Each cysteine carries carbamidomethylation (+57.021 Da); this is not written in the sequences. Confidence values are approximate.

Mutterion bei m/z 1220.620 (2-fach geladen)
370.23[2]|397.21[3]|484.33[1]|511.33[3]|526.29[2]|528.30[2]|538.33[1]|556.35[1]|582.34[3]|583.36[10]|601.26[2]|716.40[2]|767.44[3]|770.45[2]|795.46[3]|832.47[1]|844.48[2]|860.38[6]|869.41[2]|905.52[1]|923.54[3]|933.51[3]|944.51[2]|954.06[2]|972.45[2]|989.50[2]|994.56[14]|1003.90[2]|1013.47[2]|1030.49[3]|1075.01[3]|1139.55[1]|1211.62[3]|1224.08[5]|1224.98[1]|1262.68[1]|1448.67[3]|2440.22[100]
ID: GNLIIAGQGVAPTSMGLSNDFSYK
Confidence: good
Elemental formula: C107H170N28O35S
Theoretical neutral mass: 2439.2104 Da
Matched intensity: 69%
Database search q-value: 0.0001
From protein: TonB-linked outer membrane protein, SusC/RagA family (SAMN05444388_12128, A0A1M5VZ16)
Protein's organism: Flavobacterium johnsoniae
Measured neutral mass: 2439.225 Da
Residues the ladder does not order: G1-I5, A6-Q8, G9-V10, P12-M15, G16-L17, S18-F21, S22-K24
Fragment ions:
370.23[2] n/a|397.21[3] y3|484.33[1] n/a|511.33[3] b5|526.29[2] n/a|528.30[2] n/a|538.33[1] n/a|556.35[1] n/a|582.34[3] n/a|583.36[10] n/a|601.26[2] n/a|716.40[2] n/a|767.44[3] b8|770.45[2] n/a|795.46[3] n/a|832.47[1] n/a|844.48[2] n/a|860.38[6] y7|869.41[2] n/a|905.52[1] b10-H2O|923.54[3] b10|933.51[3] n/a|944.51[2] n/a|954.06[2] n/a|972.45[2] n/a|989.50[2] n/a|994.56[14] b11|1003.90[2] n/a|1013.47[2] y9-NH3|1030.49[3] y9|1075.01[3] n/a|1139.55[1] n/a|1211.62[3] p-H2O 2+|1224.08[5] n/a|1224.98[1] n/a|1262.68[1] b14-NH3|1448.67[3] n/a|2440.22[100] p

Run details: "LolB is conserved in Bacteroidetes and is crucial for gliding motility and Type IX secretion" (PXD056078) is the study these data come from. The origin of the sample is Flavobacterium johnsoniae. Membranes pelleted by ultracentrifugation, inner membrane solubilized with N-lauroylsarcosine; FASP trypsin digestion; nanoElute2 60 min gradient, C18 25 cm column; timsTOF Pro PASEF; PEAKS label-free quantification. Proteolytic enzyme: trypsin. Spectra from timsTOF Pro.